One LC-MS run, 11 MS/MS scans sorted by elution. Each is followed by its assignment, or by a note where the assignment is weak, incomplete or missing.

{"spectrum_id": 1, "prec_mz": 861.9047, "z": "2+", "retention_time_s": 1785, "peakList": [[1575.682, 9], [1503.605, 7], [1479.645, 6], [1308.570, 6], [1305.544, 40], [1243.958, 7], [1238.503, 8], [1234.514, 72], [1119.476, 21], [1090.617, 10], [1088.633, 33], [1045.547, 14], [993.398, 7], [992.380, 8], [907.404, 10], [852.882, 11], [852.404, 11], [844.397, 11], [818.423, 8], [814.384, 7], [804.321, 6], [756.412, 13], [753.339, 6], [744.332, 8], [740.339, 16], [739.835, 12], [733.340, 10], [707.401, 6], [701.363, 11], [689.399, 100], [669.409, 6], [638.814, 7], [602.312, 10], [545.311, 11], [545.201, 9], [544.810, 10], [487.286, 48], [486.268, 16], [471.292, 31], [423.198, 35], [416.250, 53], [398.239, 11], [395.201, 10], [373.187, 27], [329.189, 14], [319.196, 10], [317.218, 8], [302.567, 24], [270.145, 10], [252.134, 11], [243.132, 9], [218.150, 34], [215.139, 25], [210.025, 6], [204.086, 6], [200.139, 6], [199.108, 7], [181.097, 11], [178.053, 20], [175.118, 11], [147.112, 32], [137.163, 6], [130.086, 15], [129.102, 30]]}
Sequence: IEC[+57.0215]GQRYPDDAPTAK selected as M+2
Match confidence: 0.99
Annotation: y1-H2O = 129.102, y1-NH3 = 130.086, y1 = 147.112, y2-H2O = 200.139, a2 = 215.139, y2 = 218.150, b2 = 243.132, APT-H2O internal = 252.134, APT internal = 270.145, y3 = 319.196, y4-H2O = 398.239, y4 = 416.250, y5 = 487.286, y6 = 602.312, y13^2 = 739.835, y13^2+i = 740.339, b6 = 744.332, y8 = 814.384, b7 = 907.404, b9 = 1119.476, b10 = 1234.514, b11 = 1305.544

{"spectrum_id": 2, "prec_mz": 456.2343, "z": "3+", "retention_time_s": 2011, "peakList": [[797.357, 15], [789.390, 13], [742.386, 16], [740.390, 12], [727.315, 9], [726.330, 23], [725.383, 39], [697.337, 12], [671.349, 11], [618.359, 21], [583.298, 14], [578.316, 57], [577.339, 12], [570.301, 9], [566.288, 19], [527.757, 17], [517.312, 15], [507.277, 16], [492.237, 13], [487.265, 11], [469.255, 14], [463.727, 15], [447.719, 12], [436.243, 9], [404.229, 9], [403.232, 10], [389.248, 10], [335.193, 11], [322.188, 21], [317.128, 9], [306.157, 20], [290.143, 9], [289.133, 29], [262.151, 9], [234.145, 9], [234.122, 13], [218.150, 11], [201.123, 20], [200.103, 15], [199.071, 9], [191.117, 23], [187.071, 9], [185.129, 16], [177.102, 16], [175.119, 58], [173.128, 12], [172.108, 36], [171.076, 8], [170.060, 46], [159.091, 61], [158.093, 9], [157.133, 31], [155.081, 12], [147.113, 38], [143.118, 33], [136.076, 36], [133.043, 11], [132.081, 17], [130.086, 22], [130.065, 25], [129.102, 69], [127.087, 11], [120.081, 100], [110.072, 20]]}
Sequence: [+57.0215]-AAIAGHDGNVWAK
Match confidence: 0.70
Other contenders: anything else, 0.30
Annotation: H immonium = 110.072, y1-H2O = 129.102, y1-NH3 = 130.086, y1 = 147.113, W immonium = 159.091, a2 = 172.108, b2 = 200.103, y2-NH3 = 201.123, y2 = 218.150, y3 = 404.229, y8^2 = 463.727, y9^2 = 492.237, y10^2 = 527.757, y7 = 789.390

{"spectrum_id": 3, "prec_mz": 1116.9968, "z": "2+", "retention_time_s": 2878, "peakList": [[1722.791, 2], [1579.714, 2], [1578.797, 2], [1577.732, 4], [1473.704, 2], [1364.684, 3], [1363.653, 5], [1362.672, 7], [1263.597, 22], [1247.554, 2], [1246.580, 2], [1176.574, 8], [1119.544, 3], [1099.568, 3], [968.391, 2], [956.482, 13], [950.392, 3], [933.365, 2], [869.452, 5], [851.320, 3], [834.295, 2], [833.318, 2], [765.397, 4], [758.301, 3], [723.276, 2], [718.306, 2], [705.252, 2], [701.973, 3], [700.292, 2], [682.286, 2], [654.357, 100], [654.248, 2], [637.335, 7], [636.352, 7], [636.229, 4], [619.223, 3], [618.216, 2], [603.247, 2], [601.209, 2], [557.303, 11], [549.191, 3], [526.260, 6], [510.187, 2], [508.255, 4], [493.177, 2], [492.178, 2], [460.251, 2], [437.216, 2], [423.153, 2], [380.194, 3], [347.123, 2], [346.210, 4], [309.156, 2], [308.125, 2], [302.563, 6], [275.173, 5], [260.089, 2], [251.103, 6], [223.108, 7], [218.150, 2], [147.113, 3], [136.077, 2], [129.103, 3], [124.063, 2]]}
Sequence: SYGSDGSSQVSGYSSQPPNAGAK selected as M+2
Match confidence: 0.99
Annotation: y1-H2O = 129.103, Y immonium = 136.077, y1 = 147.113, y2 = 218.150, a2 = 223.108, b2 = 251.103, GSD internal = 260.089, y3 = 275.173, b3 = 308.125, PPN internal = 309.156, y4 = 346.210, SDGS internal = 347.123, PPNA internal = 380.194, YGSD internal = 423.153, QPPN internal = 437.216, y5 = 460.251, b5-H2O = 492.178, PPNAGA internal = 508.255, b5 = 510.187, b6-H2O = 549.191, y6 = 557.303, b7-H2O = 636.229, y7-NH3 = 637.335, b7 = 654.248, y7 = 654.357, y8-NH3 = 765.397, b9-H2O = 851.320, y9 = 869.452, b10-H2O = 950.392, y10 = 956.482, b10 = 968.391, y11 = 1119.544, y12 = 1176.574, y13-NH3 = 1246.580, y13 = 1263.597, y14 = 1362.672, y15-NH3 = 1473.704, y16 = 1577.732

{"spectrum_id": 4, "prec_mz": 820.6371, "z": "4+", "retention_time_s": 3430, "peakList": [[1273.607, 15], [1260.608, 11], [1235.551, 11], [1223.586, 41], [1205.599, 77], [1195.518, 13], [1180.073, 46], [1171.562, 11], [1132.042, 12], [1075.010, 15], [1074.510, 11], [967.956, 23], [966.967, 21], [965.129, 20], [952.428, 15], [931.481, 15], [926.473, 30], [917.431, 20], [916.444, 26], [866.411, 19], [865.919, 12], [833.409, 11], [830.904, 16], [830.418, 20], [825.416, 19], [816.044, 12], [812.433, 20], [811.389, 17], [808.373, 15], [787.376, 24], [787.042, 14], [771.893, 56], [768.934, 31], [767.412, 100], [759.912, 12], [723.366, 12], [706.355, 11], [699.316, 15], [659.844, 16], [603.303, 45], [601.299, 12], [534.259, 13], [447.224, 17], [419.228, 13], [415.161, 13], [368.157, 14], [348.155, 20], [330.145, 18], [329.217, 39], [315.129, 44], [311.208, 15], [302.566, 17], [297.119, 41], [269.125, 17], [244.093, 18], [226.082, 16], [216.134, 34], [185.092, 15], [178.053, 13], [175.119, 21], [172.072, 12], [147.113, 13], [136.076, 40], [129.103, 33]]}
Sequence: ENAAPSYVSPNSQTTATIEDRPDEKGESQR selected as M+2
Match confidence: 0.90
Annotation: Y immonium = 136.076, y1 = 175.119, b2-H2O = 226.082, b2 = 244.093, b3-H2O = 297.119, b3 = 315.129, PSY-H2O internal = 330.145, PSY internal = 348.155, b4-H2O = 368.157, PSYV internal = 447.224, PSYVS internal = 534.259, y10^2 = 601.299, y21^3 = 787.042, y21^3+i = 787.376, y22^3 = 816.044, y7 = 833.409, y15^2 = 865.919, y16^2 = 916.444, y17^2 = 966.967, y19^2 = 1074.510, y19^2+i = 1075.010, y22^2 = 1223.586

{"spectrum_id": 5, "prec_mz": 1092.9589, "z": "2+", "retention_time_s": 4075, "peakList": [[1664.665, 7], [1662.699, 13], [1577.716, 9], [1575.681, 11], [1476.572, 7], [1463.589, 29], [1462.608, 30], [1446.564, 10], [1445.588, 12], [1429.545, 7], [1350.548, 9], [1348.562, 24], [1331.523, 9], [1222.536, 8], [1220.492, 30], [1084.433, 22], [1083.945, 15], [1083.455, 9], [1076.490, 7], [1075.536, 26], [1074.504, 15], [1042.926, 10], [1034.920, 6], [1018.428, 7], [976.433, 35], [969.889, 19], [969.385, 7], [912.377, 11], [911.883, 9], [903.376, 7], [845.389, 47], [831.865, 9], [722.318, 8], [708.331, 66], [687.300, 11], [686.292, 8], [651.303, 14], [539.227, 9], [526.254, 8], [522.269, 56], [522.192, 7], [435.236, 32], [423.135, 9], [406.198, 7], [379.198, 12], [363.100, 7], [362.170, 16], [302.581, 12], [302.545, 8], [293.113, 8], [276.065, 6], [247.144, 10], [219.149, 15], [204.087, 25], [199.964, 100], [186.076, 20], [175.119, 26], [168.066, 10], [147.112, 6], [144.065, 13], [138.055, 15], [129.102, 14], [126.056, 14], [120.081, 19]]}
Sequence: VFDC[+57.0215]SLNQEDMHGESPYR selected as M+1
Match confidence: 0.99
Annotation: F immonium = 120.081, y1 = 175.119, a2 = 219.149, b2 = 247.144, DC[+57.0215] internal = 276.065, b3 = 362.170, DC[+57.0215]S internal = 363.100, FDC[+57.0215] internal = 423.135, y3 = 435.236, b4 = 522.192, y4 = 522.269, y5 = 651.303, y6 = 708.331, b6 = 722.318, y14^2 = 831.865, y7 = 845.389, y15-NH3^2 = 903.376, y15^2 = 911.883, y15^2+i = 912.377, y16^2 = 969.385, y16^2+i = 969.889, y8 = 976.433, y17^2 = 1042.926, p-H2O^2 = 1083.455, p-NH3^2 = 1083.945, y10 = 1220.492, y11-NH3 = 1331.523, y11 = 1348.562, y12-NH3 = 1445.588, y12 = 1462.608, b12 = 1476.572, y13 = 1575.681, y14 = 1662.699

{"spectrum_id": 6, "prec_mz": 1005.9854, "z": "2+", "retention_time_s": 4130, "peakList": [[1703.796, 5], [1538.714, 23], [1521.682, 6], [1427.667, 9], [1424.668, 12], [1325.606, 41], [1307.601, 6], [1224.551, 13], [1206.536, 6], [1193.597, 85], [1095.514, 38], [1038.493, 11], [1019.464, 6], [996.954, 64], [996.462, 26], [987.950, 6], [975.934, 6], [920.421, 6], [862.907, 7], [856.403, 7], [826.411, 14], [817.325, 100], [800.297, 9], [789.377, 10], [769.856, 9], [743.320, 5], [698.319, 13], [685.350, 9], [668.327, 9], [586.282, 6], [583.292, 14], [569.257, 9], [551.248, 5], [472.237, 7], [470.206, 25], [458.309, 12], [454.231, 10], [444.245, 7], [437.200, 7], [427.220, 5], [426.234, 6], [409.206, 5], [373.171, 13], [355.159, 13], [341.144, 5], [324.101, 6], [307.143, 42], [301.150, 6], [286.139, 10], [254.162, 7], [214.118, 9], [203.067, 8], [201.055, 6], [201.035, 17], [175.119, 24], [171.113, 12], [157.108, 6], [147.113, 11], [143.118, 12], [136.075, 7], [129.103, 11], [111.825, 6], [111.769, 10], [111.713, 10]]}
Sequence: GLDSVNVTEGPDKDIYC[+57.0215]K selected as M+1
Match confidence: 0.90
Annotation: y1-H2O = 129.103, Y immonium = 136.075, a2 = 143.118, y1 = 147.113, b2 = 171.113, DS internal = 203.067, VN internal = 214.118, b3 = 286.139, SVN internal = 301.150, y2 = 307.143, YC[+57.0215] internal = 324.101, b4-H2O = 355.159, b4 = 373.171, a5 = 444.245, b5-H2O = 454.231, y3 = 470.206, b5 = 472.237, b6-NH3 = 569.257, y4 = 583.292, b6 = 586.282, b7-NH3 = 668.327, b7 = 685.350, y5 = 698.319, y13^2 = 769.856, y6 = 826.411, y15^2 = 862.907, y16^2 = 920.421, p-H2O^2 = 996.462, p-NH3^2 = 996.954, y8 = 1038.493, y9 = 1095.514, y10-H2O = 1206.536, y10 = 1224.551, y11-H2O = 1307.601, y11 = 1325.606, y12 = 1424.668, b14 = 1427.667, y13-NH3 = 1521.682, y13 = 1538.714, b16 = 1703.796

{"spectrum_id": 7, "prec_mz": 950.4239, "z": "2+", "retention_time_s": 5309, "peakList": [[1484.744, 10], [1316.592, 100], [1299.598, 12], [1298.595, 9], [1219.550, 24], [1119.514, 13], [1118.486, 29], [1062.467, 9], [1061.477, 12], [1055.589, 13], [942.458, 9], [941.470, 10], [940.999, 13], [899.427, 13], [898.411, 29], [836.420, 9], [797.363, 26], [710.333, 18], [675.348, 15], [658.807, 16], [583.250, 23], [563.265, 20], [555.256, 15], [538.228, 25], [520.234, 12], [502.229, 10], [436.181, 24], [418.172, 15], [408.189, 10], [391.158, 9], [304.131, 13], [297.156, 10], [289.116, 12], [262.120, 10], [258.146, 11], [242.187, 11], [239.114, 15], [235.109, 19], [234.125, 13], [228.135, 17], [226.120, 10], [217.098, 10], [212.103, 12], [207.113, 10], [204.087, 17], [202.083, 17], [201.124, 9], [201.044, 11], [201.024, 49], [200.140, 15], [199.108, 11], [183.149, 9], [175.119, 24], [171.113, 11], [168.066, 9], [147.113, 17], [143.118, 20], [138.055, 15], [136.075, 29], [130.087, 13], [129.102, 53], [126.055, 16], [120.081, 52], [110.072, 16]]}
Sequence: FSSNFPTGYTSFC[+57.0215]QQK selected as M+1
Match confidence: 0.99
Annotation: F immonium = 120.081, y1-H2O = 129.102, y1-NH3 = 130.087, Y immonium = 136.075, y1 = 147.113, PT-CO internal = 171.113, PT internal = 199.108, SN internal = 202.083, a2 = 207.113, b2-H2O = 217.098, NF-CO internal = 234.125, b2 = 235.109, y2-NH3 = 258.146, NF internal = 262.120, SSN internal = 289.116, b3-H2O = 304.131, a4 = 408.189, b4-H2O = 418.172, b4 = 436.181, a5 = 555.256, y4 = 563.265, b5 = 583.250, y11^2 = 658.807, y5 = 710.333, y6 = 797.363, y7 = 898.411, y8 = 1061.477, y9 = 1118.486, y10 = 1219.550, y11-H2O = 1298.595, y11-H2O+i = 1299.598, y11 = 1316.592

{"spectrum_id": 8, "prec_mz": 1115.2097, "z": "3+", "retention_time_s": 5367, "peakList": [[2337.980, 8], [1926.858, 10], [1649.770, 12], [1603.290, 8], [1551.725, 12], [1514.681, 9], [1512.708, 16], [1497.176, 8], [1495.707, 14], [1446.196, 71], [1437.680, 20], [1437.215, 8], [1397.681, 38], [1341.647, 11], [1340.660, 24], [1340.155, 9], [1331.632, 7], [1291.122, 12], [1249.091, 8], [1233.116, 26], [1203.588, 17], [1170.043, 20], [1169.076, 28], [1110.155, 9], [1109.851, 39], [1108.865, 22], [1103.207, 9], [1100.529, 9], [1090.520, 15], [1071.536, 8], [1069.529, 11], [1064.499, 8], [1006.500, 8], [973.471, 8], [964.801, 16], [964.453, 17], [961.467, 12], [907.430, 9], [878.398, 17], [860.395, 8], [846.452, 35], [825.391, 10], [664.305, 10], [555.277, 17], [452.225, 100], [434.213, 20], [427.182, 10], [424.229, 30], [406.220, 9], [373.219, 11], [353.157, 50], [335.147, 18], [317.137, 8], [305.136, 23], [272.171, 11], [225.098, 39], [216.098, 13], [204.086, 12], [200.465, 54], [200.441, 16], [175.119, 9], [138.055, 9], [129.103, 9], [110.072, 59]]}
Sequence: HSQVPDVDKPISINYHDGHLEDSIC[+57.0215]ITPR selected as M+1
Match confidence: 0.99
Annotation: H immonium = 110.072, y1 = 175.119, SQ internal = 216.098, b2 = 225.098, y2 = 272.171, b3-H2O = 335.147, b3 = 353.157, y3 = 373.219, a4 = 424.229, PDVD internal = 427.182, b4-H2O = 434.213, b4 = 452.225, PDVDK internal = 555.277, b6 = 664.305, y14^2 = 825.391, y7 = 846.452, b8-H2O = 860.395, b8 = 878.398, y8 = 961.467, b17^2 = 973.471, b9 = 1006.500, y9 = 1090.520, p-H2O^3 = 1108.865, y20^2 = 1169.076, y21^2 = 1233.116, b22^2 = 1249.091, y23^2 = 1340.155, y11 = 1340.660, y12 = 1397.681, y25-NH3^2 = 1437.680, y25^2 = 1446.196, y13 = 1512.708, y28^2 = 1603.290, y14 = 1649.770, y16 = 1926.858

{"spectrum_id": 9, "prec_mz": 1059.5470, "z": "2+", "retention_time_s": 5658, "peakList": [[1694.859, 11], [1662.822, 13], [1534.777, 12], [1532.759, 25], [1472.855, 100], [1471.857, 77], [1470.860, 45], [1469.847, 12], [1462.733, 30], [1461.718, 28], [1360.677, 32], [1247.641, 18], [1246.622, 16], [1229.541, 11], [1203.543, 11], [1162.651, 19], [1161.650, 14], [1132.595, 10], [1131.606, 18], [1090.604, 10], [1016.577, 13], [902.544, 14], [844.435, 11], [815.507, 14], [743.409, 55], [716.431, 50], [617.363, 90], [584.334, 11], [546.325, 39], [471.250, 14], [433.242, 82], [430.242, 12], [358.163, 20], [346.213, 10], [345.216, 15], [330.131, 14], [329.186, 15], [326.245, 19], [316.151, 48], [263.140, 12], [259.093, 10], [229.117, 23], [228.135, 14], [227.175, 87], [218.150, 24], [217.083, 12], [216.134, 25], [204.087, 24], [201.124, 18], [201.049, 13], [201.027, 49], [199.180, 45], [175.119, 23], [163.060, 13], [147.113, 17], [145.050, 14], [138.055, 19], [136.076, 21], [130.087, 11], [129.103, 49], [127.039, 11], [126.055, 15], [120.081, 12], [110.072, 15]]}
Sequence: LLVEEATNDDNSVVALSQAK selected as M+2
Match confidence: 0.99
Annotation: y1-H2O = 129.103, y1-NH3 = 130.087, y1 = 147.113, a2 = 199.180, y2-NH3 = 201.124, y2 = 218.150, b2 = 227.175, VE internal = 229.117, EE internal = 259.093, b3 = 326.245, y3-NH3 = 329.186, EEA internal = 330.131, y3 = 346.213, VEE internal = 358.163, y4 = 433.242, y5 = 546.325, b5 = 584.334, y6 = 617.363, y7 = 716.431, y8 = 815.507, y9 = 902.544, y10 = 1016.577, y11 = 1131.606, y12 = 1246.622, y13 = 1360.677, y14 = 1461.718, y14+i = 1462.733, y15 = 1532.759

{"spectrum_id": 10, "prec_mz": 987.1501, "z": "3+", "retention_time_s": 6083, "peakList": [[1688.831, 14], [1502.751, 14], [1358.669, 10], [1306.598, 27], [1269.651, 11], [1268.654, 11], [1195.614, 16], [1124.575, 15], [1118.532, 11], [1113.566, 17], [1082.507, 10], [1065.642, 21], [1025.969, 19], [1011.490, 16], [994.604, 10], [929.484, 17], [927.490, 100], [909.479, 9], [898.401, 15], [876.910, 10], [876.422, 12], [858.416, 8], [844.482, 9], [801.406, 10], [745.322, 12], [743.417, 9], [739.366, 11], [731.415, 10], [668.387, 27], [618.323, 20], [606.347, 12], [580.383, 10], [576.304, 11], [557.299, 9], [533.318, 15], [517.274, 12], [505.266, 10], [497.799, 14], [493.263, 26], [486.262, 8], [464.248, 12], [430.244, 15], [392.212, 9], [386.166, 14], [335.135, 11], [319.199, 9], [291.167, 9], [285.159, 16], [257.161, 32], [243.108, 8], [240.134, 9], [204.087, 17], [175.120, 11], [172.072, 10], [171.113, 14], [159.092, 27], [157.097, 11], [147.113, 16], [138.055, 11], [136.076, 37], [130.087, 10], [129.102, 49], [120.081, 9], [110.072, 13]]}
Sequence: GVNDVEFHIIAYGGENQWPSHITTGSK selected as M+3
Match confidence: 0.99
Annotation: H immonium = 110.072, F immonium = 120.081, a2 = 129.102, y1-NH3 = 130.087, Y immonium = 136.076, y1 = 147.113, b2 = 157.097, W immonium = 159.092, NQ internal = 243.108, y3 = 291.167, b4 = 386.166, y4 = 392.212, y9^2 = 464.248, y5 = 493.263, y6 = 606.347, b16^2 = 858.416, b8 = 898.401, y9-H2O = 909.479, y9 = 927.490, b9 = 1011.490, y10 = 1113.566, b10 = 1124.575, b11 = 1195.614, b12 = 1358.669

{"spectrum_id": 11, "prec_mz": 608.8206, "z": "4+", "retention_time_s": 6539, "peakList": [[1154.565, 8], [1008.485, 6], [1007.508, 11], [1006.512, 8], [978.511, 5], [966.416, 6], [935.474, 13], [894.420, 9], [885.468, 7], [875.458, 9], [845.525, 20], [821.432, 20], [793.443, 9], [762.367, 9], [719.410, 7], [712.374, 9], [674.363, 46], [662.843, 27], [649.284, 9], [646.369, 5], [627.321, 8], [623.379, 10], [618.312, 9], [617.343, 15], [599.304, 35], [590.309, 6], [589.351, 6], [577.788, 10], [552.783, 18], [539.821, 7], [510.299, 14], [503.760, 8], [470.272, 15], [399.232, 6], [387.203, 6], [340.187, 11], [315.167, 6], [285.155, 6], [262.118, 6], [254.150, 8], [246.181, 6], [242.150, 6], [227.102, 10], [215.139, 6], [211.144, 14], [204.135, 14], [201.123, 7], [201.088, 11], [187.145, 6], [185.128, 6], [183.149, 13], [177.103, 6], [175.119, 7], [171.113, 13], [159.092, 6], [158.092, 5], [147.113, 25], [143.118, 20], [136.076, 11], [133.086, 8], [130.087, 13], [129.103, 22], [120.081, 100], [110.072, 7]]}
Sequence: RLEAFGFNAVAVDGHDIEELVK selected as M+3
Match confidence: 0.99
Annotation: H immonium = 110.072, F immonium = 120.081, y1-H2O = 129.103, y1-NH3 = 130.087, AV-CO internal = 143.118, y1 = 147.113, AV internal = 171.113, EA internal = 201.088, AVA internal = 242.150, y2 = 246.181, FN internal = 262.118, NAV internal = 285.155, b3 = 399.232, b4 = 470.272, b9^2 = 503.760, y10^2 = 577.788, b5 = 617.343, y11-H2O^2 = 618.312, y11^2 = 627.321, a6 = 646.369, y12^2 = 662.843, b6 = 674.363, y13^2 = 712.374, b7 = 821.432, b8 = 935.474, a9 = 978.511, b9 = 1006.512, y19-NH3^2 = 1007.508, y10 = 1154.565

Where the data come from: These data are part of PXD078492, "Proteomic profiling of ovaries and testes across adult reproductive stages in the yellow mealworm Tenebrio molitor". The sample originates from Tenebrio molitor. Sample conditions: material: ovary; time: 1 days post-eclosion. Digestion enzyme: trypsin. Mass spectrometer Q Exactive HF, fragmentation HCD.